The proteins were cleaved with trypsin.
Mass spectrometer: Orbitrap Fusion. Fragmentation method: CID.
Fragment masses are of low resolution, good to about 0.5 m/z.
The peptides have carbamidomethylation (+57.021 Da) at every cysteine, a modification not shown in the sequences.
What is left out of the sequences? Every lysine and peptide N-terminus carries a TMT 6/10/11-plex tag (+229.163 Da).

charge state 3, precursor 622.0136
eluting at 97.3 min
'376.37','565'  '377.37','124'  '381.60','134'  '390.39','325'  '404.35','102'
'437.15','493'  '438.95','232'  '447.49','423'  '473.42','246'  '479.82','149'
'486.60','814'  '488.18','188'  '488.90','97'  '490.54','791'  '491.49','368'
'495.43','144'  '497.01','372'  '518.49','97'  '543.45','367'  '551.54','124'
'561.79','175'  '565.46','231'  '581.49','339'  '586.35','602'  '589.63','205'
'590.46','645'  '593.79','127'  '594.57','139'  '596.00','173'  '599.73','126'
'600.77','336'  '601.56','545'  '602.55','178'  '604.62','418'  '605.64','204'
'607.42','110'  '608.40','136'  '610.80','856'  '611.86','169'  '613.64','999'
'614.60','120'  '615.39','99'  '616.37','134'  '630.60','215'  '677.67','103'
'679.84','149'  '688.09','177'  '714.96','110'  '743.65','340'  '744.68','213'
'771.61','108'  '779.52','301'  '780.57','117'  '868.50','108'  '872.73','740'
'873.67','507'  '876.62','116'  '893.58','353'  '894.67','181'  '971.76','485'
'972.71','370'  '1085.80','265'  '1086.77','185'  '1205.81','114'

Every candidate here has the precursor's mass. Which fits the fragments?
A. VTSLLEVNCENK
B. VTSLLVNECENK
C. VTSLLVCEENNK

Answer: A, VTSLLEVNCENK. b and y ions that find a matching peak: 12 for A, 7 for B and 5 for C.

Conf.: 0.99
What each peak is:
376.37,y1
377.37,y1 isotope
390.39,y4++
437.15,b6++
447.49,y5++
473.42,y2-NH3
486.60,b7++
490.54,y2
497.01,y6++
543.45,b8++
616.37,parent-H2O+++
630.60,b4
688.09,b10++
743.65,b5
744.68,b5 isotope
779.52,y4
780.57,y4 isotope
872.73,b6
873.67,b6 isotope
893.58,y5
894.67,y5 isotope
971.76,b7
972.71,b7 isotope
1085.80,b8
1086.77,b8 isotope